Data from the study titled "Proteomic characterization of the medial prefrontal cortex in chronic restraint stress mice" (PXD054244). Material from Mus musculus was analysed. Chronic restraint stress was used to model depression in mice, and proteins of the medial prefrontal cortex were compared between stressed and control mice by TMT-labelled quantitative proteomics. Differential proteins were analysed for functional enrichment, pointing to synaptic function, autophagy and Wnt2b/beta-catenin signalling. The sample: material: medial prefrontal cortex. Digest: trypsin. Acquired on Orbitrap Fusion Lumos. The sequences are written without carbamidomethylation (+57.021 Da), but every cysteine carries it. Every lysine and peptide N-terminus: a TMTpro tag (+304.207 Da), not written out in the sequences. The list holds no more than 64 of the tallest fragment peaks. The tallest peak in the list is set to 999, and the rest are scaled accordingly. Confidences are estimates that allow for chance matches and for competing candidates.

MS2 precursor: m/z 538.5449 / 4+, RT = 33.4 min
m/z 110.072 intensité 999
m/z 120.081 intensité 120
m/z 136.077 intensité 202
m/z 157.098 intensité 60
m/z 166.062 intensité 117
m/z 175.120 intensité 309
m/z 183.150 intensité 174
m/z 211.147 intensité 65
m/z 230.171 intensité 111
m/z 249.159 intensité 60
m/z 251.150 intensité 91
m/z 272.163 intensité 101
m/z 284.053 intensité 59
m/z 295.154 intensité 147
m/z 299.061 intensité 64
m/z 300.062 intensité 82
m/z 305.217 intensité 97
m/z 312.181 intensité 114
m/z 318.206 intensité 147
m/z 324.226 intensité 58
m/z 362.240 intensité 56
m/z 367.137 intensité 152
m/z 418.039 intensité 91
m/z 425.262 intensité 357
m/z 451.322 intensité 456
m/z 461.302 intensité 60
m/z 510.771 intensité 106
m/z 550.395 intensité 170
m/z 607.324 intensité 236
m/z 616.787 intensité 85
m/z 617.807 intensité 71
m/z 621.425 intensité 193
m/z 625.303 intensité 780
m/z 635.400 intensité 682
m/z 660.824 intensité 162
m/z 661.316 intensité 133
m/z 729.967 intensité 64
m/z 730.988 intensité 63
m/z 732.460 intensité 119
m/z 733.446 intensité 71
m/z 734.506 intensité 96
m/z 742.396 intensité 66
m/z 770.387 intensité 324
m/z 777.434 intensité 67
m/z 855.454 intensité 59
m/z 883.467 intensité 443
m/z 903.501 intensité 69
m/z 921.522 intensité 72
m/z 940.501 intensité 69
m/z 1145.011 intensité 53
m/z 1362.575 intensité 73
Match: GMNYLHNDAPVPIIHR
Reliability: 99%
Modifications: only the fixed ones; Calculated mass: 2150.1380 Da; Protein's organism: Mus musculus; Precursor neutral mass: 2150.150 Da; Stretches of unproven order: M2-N3, N7-D8, P10-V11, P12-I13
Annotated peaks: imm(H) 110.072, imm(Y) 136.077, y1 175.120, internal PI-CO 183.150, internal PI 211.147, internal LH 251.150, y2-NH3 295.154, cleaved tag 305.217, y2 312.181, y5^2+ 318.206, b1 362.240, internal HND 367.137, y3 425.262, b6^2+ 510.771, b3 607.324, b8-NH3^2+ 616.787, b8^2+ 625.303, y5 635.400, b9^2+ 660.824, a4 742.396, b4 770.387, b13-NH3^2+ 855.454, b5 883.467